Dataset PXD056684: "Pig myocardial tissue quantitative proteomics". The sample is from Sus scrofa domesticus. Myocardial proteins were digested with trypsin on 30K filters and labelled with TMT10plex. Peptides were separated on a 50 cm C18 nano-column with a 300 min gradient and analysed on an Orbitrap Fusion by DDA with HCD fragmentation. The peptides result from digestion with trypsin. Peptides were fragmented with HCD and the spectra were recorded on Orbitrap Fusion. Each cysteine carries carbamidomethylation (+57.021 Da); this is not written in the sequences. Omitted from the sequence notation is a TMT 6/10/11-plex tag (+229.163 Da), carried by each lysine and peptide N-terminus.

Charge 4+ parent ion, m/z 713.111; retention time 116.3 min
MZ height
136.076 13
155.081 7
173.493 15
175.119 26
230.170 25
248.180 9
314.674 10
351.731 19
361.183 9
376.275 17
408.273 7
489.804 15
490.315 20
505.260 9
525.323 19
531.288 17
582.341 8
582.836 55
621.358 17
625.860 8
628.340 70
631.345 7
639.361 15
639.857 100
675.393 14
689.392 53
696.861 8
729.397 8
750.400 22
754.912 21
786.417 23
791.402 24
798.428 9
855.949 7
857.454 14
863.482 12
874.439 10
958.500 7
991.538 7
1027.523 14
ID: KDLYAN[Deamidated]NVMSGGTTM[Oxidation]YPGIADR (prob. 75%); KDLYANN[Deamidated]VMSGGTTM[Oxidation]YPGIADR (prob. 25%)
The peaks do not settle the modification site.
Peak labels under the best match: 639.857 b7++ | 628.340 y6+ | 582.836 b6++ | 689.392 b8++ | 175.119 y1+ | 230.170 whole tag | 791.402 y7+ | 754.912 b9++ | 351.731 b2++ | 525.323 b5++ | 531.288 y5+ | 489.804 b4++ | 136.076 immonium Y | 874.439 y8-CH4SO+ | 314.674 y6++ | 361.183 y3+ | 798.428 b10++ | 408.273 b3++ | 631.345 b7-NH3++ | 155.081 internal PG